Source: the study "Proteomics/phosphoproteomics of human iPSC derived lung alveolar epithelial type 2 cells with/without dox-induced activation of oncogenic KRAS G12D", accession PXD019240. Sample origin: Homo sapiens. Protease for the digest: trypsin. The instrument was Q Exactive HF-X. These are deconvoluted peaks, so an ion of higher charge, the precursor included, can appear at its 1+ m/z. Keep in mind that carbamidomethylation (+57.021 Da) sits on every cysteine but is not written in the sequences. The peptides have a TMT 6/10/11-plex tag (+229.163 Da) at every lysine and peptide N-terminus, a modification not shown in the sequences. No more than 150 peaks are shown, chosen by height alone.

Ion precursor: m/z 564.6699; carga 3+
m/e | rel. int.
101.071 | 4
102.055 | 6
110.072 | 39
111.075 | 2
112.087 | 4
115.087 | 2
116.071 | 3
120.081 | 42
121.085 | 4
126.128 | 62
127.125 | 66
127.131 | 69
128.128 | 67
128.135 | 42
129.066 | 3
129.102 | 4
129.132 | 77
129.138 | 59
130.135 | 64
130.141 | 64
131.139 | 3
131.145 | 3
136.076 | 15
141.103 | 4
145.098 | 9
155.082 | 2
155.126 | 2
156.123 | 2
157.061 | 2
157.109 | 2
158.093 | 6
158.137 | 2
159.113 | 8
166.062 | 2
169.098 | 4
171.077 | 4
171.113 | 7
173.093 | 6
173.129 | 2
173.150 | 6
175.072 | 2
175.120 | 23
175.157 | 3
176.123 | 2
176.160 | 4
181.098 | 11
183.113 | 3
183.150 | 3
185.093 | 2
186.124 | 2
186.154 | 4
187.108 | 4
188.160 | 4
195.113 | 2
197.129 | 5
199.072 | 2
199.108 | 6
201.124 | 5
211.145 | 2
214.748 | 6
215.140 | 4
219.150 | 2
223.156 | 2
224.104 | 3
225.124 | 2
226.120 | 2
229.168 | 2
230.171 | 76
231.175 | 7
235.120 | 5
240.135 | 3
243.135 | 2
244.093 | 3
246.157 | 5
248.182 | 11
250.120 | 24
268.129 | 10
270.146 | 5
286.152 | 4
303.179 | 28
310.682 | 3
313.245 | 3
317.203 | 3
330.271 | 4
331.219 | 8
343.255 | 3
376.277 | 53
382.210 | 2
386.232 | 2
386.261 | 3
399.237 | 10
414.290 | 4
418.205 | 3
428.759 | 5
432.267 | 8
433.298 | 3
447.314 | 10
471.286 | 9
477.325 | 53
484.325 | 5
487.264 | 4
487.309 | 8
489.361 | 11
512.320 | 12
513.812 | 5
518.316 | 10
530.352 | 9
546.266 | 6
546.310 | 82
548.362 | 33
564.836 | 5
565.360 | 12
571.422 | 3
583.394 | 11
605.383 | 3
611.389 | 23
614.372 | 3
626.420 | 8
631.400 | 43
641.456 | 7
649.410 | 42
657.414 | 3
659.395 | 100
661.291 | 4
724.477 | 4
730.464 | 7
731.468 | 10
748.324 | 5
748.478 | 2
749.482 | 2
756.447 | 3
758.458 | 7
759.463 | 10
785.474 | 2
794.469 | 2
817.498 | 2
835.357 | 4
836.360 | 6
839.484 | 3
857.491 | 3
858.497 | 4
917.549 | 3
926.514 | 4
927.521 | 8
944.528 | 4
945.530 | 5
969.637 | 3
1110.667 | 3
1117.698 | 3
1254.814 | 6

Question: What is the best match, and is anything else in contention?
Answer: TTNLPTSVTATK
ID confidence: 99%

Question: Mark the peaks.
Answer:
126.13,tag reporter
127.13,tag reporter
127.13,tag reporter
128.13,tag reporter
128.14,tag reporter
129.13,tag reporter
129.14,tag reporter
130.14,tag reporter
130.14,tag reporter
131.14,tag reporter
131.15,tag reporter
145.10,int TA-CO
155.08,int TA-H2O
159.11,int SV-CO
169.10,int SV-H2O
171.11,int PT-CO
173.09,int TA
173.13,int VT-CO
181.10,int PT-H2O
183.11,int VT-H2O
183.15,int LP-CO
187.11,int SV
199.11,int PT
201.12,int VT
211.15,int LP
230.17,whole tag
231.18,whole tag iso1
331.22,b1+
376.28,y1+
432.27,b2+
477.33,y2+
518.32,a3+
530.35,y3-H2O+
546.31,b3+
548.36,y3+
631.40,y4-H2O+
649.41,y4+
659.40,b4+
730.46,y5-H2O+
748.48,y5+
756.45,b5+
817.50,y6-H2O+
839.48,b6-H2O+
857.49,b6+
926.51,b7-H2O+
944.53,b7+

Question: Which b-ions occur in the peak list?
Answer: b1, b2, b3, b4, b5, b6 and b7.

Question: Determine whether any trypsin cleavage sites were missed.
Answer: It has none.

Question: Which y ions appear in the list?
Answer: y1, y2, y3, y4 and y5.